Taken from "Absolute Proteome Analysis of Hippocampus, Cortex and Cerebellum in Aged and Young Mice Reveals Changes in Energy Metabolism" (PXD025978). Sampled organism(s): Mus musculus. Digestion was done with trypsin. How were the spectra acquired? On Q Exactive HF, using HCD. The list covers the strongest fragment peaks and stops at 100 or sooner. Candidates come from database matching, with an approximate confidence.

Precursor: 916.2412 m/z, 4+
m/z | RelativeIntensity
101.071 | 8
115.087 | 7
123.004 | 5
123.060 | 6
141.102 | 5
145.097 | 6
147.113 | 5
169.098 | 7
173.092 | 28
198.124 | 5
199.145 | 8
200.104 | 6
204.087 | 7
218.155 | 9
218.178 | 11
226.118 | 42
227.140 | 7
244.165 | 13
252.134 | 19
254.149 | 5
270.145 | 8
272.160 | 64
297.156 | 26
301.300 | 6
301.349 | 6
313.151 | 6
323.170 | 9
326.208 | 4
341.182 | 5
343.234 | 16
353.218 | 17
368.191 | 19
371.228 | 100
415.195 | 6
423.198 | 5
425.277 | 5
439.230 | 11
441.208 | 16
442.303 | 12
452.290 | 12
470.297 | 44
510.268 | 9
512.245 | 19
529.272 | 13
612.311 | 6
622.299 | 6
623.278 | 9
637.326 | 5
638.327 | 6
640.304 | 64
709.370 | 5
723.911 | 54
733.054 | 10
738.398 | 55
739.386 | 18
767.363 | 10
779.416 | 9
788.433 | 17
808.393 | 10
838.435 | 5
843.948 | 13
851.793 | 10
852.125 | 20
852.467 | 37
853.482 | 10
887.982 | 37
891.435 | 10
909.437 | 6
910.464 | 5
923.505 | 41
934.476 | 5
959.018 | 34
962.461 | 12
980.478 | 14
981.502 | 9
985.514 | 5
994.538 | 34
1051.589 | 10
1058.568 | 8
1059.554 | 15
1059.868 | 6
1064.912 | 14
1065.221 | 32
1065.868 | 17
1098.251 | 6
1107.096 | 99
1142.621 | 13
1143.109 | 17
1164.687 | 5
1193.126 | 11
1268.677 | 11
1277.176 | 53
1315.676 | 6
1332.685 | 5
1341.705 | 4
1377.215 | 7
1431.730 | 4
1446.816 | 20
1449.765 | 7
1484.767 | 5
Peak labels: 147.113 (y1 +K), 244.165 (y2 +P), 1051.589 (y9), 1164.687 (y10 +I), 1446.816 (y13 +PGQ), 723.911 (y13++), 788.433 (y14++ +E), 852.467 (y15++ +Q), 887.982 (y16++ +A), 923.505 (y17++ +A), 959.018 (y18++ +A), 994.538 (y19++ +A), 1058.568 (y20++ +Q), 1107.096 (y21++ +P), 738.398 (y21+++), 1142.621 (y22++ +A), 1193.126 (y23++ +T), 1277.176 (y25++ +PA), 851.793 (y25+++), 173.092 (b2 +TA), 272.160 (b3 +V), 371.228 (b4 +V), 470.297 (b5 +V), 1449.765 (b15), 227.140 (y2-NH3), 843.948 (y15-NH3++), 1268.677 (y25-NH3++), 1332.685 (y26-NH3++), 254.149 (b3-H2O), 353.218 (b4-H2O), 452.290 (b5-H2O), 145.097 (a2), 343.234 (a4), 442.303 (a5), 141.102 (int(PA-CO)), 169.098 (int(PA)), 198.124 (int(PQ-CO)), 199.145 (int(VV)), 200.104 (int(QA)), 226.118 (int(PQ)), 252.134 (int(PAT-H2O)), 270.145 (int(PAT)), 297.156 (int(AQP)), 313.151 (int(PQS)), 341.182 (int(PATA)), 368.191 (int(AQPA)), 415.195 (int(QSQA)), 439.230 (int(PQAAA)), 441.208 (int(PQSQ)), 510.268 (int(PQAAAA)), 512.245 (int(PQSQA)), 640.304 (int(PQSQAQ)), 101.071 (immonium Q), 852.125 (y25+++ iso1)
Leading candidate: TAVVVPQSQAQPATAPQAAAAQEPGQIQAPVRQQPK
Certainty: confident, 99%
Chemical formula: C158H261N49O51; Theoretical neutral mass: 3660.9336 Da; Precursor error: +0.6 ppm; Explained intensity: 75%; Cleavages seen: 20 of 35; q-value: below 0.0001; Organism: Mus musculus; Observed mass: 3660.936 Da; Order not fixed by the main ion series: T1-A2, P6-Q11, P12-A13, P24-Q26, Q28-Q34